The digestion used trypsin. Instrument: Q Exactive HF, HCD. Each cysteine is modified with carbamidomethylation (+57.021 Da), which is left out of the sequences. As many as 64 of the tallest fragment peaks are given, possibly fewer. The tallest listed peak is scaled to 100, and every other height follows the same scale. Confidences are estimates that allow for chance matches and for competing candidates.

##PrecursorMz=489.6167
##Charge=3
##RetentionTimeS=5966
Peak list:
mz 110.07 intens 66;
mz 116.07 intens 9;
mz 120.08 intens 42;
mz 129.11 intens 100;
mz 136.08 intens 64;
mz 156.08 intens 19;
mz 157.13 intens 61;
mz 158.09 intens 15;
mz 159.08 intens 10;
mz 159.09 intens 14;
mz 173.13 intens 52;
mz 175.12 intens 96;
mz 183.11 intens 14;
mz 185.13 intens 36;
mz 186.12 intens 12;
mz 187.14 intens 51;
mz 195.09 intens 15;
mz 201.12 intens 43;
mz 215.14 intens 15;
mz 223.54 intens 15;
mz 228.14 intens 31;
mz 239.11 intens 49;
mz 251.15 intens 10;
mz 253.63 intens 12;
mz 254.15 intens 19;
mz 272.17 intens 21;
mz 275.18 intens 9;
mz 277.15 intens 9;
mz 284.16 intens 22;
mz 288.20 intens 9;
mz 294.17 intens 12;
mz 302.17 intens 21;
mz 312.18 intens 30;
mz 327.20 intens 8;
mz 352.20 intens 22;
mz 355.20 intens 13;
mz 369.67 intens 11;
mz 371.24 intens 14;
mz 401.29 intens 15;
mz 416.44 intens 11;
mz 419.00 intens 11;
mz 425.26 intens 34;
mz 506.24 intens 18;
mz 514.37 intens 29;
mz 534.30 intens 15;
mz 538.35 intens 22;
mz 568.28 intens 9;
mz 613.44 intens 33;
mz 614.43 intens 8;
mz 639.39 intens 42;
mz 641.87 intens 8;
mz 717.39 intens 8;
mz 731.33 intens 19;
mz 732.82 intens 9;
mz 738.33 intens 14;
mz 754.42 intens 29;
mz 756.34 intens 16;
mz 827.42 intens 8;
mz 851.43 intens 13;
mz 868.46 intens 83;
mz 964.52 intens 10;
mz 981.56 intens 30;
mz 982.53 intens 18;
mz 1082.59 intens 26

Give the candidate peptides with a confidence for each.
IASLTLNDTLLHR
Certainty: 0.99

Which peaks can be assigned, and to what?
110.07 = imm(H), 157.13 = a2, 158.09 = y1-NH3, 175.12 = y1, 185.13 = b2, 254.15 = b3-H2O, 284.16 = internal SLT-H2O, 294.17 = y2-H2O, 302.17 = internal SLT, 312.18 = y2, 425.26 = y3, 538.35 = y4, 639.39 = y5, 641.87 = y11++, 754.42 = y6, 851.43 = y7-NH3, 868.46 = y7, 964.52 = y8-NH3, 981.56 = y8, 1082.59 = y9